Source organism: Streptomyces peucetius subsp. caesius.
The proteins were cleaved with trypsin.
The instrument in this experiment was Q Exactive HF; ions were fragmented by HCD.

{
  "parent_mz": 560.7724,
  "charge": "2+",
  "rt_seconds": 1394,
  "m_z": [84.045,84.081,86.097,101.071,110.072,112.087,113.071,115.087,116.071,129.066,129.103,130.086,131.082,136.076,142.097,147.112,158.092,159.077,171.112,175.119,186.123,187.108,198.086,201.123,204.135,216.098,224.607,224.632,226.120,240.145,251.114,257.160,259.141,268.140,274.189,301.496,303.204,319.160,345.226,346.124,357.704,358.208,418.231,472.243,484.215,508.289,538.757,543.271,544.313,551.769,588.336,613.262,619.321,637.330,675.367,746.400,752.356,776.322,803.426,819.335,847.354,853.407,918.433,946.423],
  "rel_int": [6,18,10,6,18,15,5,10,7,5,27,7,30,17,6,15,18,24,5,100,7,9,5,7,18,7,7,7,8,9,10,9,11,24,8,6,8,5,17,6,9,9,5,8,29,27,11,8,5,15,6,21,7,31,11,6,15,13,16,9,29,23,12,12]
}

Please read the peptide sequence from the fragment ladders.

Charge 2+ and m/z 560.7724 put the neutral mass of the precursor at 1119.530 Da.

y ladder (C-terminus first), start = water + proton (19.018):
y1 175.119: +156.101 = R
y2 274.189: +99.070 = V
y3 345.226: +71.037 = A
y4 508.289: +163.063 = Y
y5 637.330: +129.041 = E
y6 752.356: +115.026 = D
y7 853.407: +101.051 = T
How far from the last y ion to MH+? 267.13 = a gap, not read here

Start at 1.007 (a proton) and follow the b series from the N-terminus:
b? 268.140: +267.133 = a gap, not read here
b? 484.215: +216.075 = a gap, perhaps D + T, or E + S
b? 613.262: +129.047 = E
b? 776.322: +163.060 = Y
b? 847.354: +71.032 = A
b? 946.423: +99.069 = V
From the end of the b ladder to the whole peptide (MH+, less water): 156.10 = R

Reading, N- to C-terminus: [gap 267.133]TDEYAVR (unresolved stretches are given as masses).

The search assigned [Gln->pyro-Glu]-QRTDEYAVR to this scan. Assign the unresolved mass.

[Gln->pyro-Glu]-QR weighs 267.133, for the gap of 267.133.
Calculated mass 1119.531 Da; observed 1119.530 Da.

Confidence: 99%
Fragment matches: 84.045 (a1), 101.071 (imm Q), 112.087 (imm R-NH3), 136.076 (imm Y), 158.092 (y1-NH3), 171.112 (int AV), 175.119 (y1), 240.145 (a2), 251.114 (b2-NH3), 257.160 (y2-NH3), 268.140 (b2), 274.189 (y2), 345.226 (y3), 346.124 (int TDE), 484.215 (b4), 508.289 (y4), 551.769 (precursor-H2O^2+), 613.262 (b5), 619.321 (y5-H2O), 637.330 (y5), 752.356 (y6), 776.322 (b6), 847.354 (b7), 853.407 (y7), 918.433 (a8), 946.423 (b8)